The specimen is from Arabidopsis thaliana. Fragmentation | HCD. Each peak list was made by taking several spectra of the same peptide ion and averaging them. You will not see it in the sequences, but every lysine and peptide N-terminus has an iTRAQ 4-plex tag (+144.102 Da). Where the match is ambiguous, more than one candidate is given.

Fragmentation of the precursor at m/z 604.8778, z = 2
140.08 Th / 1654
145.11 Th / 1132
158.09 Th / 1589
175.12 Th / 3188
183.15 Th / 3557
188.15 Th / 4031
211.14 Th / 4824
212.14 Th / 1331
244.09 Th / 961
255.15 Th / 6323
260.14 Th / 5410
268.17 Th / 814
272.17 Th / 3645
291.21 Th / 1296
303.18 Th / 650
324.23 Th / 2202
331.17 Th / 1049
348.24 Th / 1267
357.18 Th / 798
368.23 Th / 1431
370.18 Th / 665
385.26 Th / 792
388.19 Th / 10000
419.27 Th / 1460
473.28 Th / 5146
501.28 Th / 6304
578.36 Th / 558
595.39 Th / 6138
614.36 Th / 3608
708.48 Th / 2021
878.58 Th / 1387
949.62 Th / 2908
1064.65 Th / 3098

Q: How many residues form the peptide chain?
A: It contains 10 residues.

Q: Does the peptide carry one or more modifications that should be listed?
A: No modifications to list.

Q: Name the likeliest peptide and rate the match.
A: DAGLLPLLPR (prob. 0.99)

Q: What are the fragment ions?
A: intact tag 145.11 | y(1)-NH3 158.09 | y(1) 175.12 | int. LP-CO 183.15 | int. LP 211.14 | y(2)-NH3 255.15 | b(1) 260.14 | y(2) 272.17 | a(2) 303.18 | int. LLP 324.23 | b(2) 331.17 | y(3)-NH3 368.23 | b(3)-H2O 370.18 | y(3) 385.26 | b(3) 388.19 | a(4) 473.28 | b(4) 501.28 | y(5)-NH3 578.36 | y(5) 595.39 | b(5) 614.36 | y(6) 708.48 | y(8) 878.58 | y(9) 949.62